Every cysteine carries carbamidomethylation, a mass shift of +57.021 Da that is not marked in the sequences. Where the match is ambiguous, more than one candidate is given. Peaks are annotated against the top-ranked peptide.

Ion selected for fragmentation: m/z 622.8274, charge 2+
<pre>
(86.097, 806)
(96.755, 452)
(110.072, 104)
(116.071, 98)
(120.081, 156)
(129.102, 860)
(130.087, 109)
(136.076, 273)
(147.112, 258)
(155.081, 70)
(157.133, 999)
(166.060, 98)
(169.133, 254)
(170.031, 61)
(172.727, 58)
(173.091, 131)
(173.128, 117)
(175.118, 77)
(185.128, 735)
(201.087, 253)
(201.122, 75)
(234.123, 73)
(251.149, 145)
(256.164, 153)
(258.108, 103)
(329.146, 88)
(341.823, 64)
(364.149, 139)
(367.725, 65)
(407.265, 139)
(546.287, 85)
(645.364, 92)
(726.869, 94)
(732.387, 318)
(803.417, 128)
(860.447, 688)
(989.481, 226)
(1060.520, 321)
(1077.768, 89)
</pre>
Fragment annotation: 175.118 is y1 | 546.287 is y4 | 645.364 is y5 | 732.387 is y6 | 803.417 is y7 | 860.447 is y8 | 989.481 is y9 | 1060.520 is y10 | 185.128 is b2 | 256.164 is b3 | 157.133 is a2 | 173.091 is internal AE-CO | 201.087 is internal AE | 258.108 is internal AEG | 329.146 is internal AEGA | 86.097 is imm. L/I
First choice: ALAEGASVEEIR
P(correct): 99%
Modified residues: none | Chemical formula: C52H89N15O20 | Monoisotopic mass: 1243.6408 Da | Error: -0.5 ppm | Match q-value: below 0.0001 | From protein: TBC1 domain family member 23 (TRIADDRAFT_30693, B3S7P0) | Position in protein: 4-15 | Measured neutral mass: 1243.640 Da | Order not shown by the fragments: A1-L2, E9-I11

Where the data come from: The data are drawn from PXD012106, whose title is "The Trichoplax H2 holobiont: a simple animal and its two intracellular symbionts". The sample was obtained from Trichoplax sp. H2. Experimental condition: material: whole animals. Proteolysis: trypsin. Spectra from Q Exactive, fragmentation method HCD.